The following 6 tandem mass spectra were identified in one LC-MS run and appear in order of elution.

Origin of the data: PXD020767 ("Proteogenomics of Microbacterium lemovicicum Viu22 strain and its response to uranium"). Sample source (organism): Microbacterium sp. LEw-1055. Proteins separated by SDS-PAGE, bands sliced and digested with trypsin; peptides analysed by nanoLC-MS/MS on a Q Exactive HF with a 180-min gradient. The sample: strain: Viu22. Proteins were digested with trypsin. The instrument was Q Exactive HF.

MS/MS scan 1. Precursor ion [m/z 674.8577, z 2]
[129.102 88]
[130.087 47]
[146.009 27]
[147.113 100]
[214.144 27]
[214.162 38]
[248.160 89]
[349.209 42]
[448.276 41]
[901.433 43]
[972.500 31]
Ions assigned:
147.113: y1
248.160: y2
129.102: y1-H2O
130.087: y1-NH3
901.433: b9
349.209: y3
448.276: y4
Top candidate: SGADRDSLVVTTK, 0.90

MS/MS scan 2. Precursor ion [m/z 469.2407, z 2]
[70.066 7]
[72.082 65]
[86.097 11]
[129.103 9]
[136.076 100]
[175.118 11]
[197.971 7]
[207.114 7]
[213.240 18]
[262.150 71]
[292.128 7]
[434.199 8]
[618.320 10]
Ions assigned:
136.076: immonium Y
262.150: y2
72.082: immonium V
86.097: immonium L/I
175.118: y1
618.320: y6
129.103: a2
434.199: y4
292.128: internal-GYA
Top candidate: VGYAIGDSR, 0.99

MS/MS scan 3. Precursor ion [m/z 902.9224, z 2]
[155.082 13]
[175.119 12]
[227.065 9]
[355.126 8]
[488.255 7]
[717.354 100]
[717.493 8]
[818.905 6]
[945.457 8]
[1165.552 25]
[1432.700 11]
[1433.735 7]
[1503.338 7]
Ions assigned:
717.354: y6
1165.552: y10
155.082: internal-PG
175.119: y1
1432.700: y13
227.065: b2-H2O
945.457: y8
355.126: b3-H2O
Top candidate: EDQPGLGYLDPTTNER, 0.90

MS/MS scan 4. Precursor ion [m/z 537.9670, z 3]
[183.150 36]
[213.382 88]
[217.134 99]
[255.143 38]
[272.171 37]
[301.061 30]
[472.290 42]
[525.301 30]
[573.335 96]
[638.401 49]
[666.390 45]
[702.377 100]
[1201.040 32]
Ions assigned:
702.377: y6
573.335: y5
638.401: a6
666.390: b6
472.290: y4
255.143: y2-NH3
272.171: y2
Top candidate: LGREPLPFETSLPR, 0.90

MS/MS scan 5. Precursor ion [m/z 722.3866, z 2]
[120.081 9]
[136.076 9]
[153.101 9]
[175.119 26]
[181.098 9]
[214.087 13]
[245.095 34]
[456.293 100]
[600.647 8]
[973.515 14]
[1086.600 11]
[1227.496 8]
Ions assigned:
456.293: y4
245.095: internal-PM[Oxidation]
175.119: y1
973.515: y9
1086.600: y10
120.081: immonium F
Top candidate: IPM[Oxidation]IGFTPDPAIR, 0.90

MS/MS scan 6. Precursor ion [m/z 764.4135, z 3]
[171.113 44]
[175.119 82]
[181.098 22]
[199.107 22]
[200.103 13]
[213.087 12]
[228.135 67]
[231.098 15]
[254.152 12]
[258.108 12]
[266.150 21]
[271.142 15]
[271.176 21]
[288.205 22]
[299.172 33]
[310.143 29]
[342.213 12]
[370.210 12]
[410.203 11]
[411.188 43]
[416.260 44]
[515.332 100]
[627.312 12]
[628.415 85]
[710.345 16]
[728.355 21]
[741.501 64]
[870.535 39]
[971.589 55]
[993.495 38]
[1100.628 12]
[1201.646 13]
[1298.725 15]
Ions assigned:
515.332: y4
628.415: y5
175.119: y1
228.135: b3
741.501: y6
971.589: y8
416.260: y3
171.113: internal-VA
870.535: y7
993.495: b11
299.172: b4
288.205: y2
199.107: internal-TP
181.098: internal-TP-H2O
728.355: b8
271.176: y2-NH3
266.150: internal-PPA
710.345: b8-H2O
1298.725: y11
231.098: internal-ET
271.142: internal-AAQ
200.103: internal-AQ
258.108: internal-QE
342.213: a5
1100.628: y9
213.087: internal-ET-H2O
627.312: b7
370.210: b5
Top candidate: AGVAAQETPPAPTETELLVQIR, 0.99